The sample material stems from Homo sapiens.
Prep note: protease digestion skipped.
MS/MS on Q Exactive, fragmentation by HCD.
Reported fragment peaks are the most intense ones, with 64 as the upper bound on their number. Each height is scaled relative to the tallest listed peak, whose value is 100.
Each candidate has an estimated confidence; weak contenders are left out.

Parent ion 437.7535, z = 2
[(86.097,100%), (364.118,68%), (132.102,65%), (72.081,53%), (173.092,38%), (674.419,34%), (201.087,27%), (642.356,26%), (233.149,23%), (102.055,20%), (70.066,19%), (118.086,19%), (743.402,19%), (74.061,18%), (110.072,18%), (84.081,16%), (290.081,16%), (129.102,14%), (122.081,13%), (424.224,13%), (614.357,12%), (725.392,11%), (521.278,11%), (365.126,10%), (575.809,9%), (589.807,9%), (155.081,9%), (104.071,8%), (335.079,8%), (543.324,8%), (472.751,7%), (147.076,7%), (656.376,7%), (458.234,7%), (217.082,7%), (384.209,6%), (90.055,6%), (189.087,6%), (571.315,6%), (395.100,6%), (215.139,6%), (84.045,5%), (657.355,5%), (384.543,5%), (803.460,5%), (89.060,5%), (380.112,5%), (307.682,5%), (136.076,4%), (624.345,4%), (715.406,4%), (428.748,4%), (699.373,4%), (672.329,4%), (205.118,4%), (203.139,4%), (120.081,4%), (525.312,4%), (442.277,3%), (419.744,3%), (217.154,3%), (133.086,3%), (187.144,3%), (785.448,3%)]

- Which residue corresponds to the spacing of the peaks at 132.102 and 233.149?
  The step is 101.047; threonine (T) has residue mass 101.048 and matches it.

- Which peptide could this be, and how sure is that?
  AETRIATL
Est. probability: 0.90
Other contenders: AELRTATL (0.05)

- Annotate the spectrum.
  Imm-T (74.061); Imm-E-H2O (84.045); Imm-L/I (86.097); Imm-E (102.055); y1 (132.102); a2 (173.092); b2 (201.087); y2-H2O (215.139); y2 (233.149); parent-H2O^2+ (428.748); int. TRIA (442.277); b4 (458.234); a5 (543.324); b5 (571.315); a6 (614.357); b6-H2O (624.345); b6 (642.356); y6 (674.419); a7 (715.406); b7-H2O (725.392); b7 (743.402); y7-H2O (785.448); y7 (803.460)

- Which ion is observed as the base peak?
  Assignment for m/z 86.097: Imm-L/I, i.e. the immonium ion of leucine or isoleucine.

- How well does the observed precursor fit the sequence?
  Theory gives m/z 437.7533; the error is then +0.5 ppm.